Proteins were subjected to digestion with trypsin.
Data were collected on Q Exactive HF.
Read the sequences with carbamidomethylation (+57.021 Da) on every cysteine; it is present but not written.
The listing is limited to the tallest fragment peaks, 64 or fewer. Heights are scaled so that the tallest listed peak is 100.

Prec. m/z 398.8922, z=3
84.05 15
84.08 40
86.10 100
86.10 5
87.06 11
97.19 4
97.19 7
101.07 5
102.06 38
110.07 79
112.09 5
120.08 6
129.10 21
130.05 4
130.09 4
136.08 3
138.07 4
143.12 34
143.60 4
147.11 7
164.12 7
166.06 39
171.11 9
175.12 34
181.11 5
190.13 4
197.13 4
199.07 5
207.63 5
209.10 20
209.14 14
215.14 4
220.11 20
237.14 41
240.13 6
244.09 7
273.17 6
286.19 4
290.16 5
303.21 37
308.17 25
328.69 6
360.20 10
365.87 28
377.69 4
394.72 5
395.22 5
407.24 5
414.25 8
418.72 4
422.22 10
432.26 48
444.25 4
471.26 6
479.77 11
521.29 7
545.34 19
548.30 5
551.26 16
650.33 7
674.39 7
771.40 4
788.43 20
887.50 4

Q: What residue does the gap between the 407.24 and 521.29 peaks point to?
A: The peaks are 114.05 apart, matching asparagine (N) with residue mass 114.04.

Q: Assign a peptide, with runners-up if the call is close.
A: VHAVNEIEKR
Conf.: almost certain, 99%

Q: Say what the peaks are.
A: 175.12 -> y(1) | 303.21 -> y(2) | 432.26 -> y(3) | 545.34 -> y(4) | 273.17 -> y(4)^2+ | 674.39 -> y(5) | 788.43 -> y(6) | 394.72 -> y(6)^2+ | 887.50 -> y(7) | 444.25 -> y(7)^2+ | 479.77 -> y(8)^2+ | 548.30 -> y(9)^2+ | 365.87 -> y(9)^3+ | 237.14 -> b(2) | 308.17 -> b(3) | 407.24 -> b(4) | 521.29 -> b(5) | 650.33 -> b(6) | 286.19 -> y(2)-NH3 | 143.60 -> y(2)-NH3^2+ | 414.25 -> y(3)-H2O | 207.63 -> y(3)-H2O^2+ | 328.69 -> y(5)-H2O^2+ | 771.40 -> y(6)-NH3 | 471.26 -> y(8)-NH3^2+ | 290.16 -> b(3)-H2O | 209.14 -> a(2) | 143.12 -> internal AV-CO | 171.11 -> internal AV | 181.11 -> internal HA-CO | 209.10 -> internal HA | 244.09 -> internal NE | 422.22 -> internal HAVN | 84.05 -> Imm-E-H2O | 84.08 -> Imm-K-NH3 | 86.10 -> Imm-L/I | 87.06 -> Imm-N | 102.06 -> Imm-E | 110.07 -> Imm-H | 112.09 -> Imm-R-NH3 | 395.22 -> y(6)^2+ M+1